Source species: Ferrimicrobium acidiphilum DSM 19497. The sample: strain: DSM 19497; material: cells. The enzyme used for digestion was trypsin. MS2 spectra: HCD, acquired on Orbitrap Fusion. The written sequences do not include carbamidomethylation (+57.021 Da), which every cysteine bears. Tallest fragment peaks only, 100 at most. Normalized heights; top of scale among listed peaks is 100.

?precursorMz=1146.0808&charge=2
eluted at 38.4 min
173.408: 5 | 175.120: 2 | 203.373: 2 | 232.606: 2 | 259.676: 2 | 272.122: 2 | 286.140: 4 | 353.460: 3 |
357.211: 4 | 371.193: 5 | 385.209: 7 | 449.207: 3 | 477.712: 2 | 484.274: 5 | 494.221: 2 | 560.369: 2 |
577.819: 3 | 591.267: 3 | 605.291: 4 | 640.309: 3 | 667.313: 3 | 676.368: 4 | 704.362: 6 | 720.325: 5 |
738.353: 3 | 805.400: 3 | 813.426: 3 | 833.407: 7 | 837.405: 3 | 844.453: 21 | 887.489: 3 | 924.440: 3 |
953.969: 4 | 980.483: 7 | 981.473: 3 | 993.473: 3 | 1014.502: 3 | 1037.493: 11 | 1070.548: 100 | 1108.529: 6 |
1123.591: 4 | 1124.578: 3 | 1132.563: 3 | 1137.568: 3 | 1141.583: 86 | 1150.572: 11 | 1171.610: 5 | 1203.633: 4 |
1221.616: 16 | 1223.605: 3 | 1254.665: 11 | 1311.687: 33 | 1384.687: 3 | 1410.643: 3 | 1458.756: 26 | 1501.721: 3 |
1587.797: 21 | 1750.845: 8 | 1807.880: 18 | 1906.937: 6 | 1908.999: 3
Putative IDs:
- IDGVVGYEFGIAPEPTTEQLR, secure, 99%
Elemental formula: C103H159N25O34
Precursor mass error: -0.5 ppm
Taxon: Ferrimicrobium acidiphilum
Neutral mass: 2290.147 Da
Specificity: one end was not made by the enzyme
Peaks accounted for:
  1070.548 y(9)
  1141.583 y(10)
  1311.687 y(12)
  1458.756 y(13)
  1587.797 y(14)
  844.453 y(7)
  1807.880 y(16)
  1221.616 b(12)
  1150.572 b(11)
  1254.665 y(11)
  1037.493 b(10)
  1750.845 y(15)
  385.209 b(4)
  833.407 b(8)
  980.483 b(9)
  704.362 b(7)
  1906.937 y(17)
  484.274 b(5)
  371.193 int EQL
  286.140 b(3)
  1123.591 y(10)-H2O
  953.969 y(17)++
  676.368 a(7)
  357.211 a(4)
  1137.568 precursor-NH3++
  1132.563 b(11)-H2O
  272.122 int DGV
  175.120 y(1)